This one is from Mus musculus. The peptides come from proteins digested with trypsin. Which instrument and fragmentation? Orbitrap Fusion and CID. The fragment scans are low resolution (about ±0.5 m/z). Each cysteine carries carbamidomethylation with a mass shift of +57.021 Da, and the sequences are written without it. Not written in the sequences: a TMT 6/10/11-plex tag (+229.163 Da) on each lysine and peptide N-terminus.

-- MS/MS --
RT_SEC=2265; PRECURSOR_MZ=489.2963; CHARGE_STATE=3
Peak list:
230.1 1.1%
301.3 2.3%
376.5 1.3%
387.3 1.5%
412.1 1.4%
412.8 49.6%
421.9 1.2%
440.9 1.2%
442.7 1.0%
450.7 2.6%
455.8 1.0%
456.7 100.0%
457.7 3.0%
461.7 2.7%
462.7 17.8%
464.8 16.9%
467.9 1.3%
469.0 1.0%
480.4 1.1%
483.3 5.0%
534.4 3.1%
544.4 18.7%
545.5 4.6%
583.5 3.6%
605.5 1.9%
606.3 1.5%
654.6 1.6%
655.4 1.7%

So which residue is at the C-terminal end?
K, lysine.

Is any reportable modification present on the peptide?
Yes, the peptide carries phosphorylation on S4.

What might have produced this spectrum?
{"APKS[Phospho]PAK": "95%"}

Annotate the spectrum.
301.3 → b1
412.8 → b4-H3PO4++
456.7 → prec-H3PO4+++
534.4 → y6-H3PO4++
544.4 → y3
545.5 → y3 13C
583.5 → y6++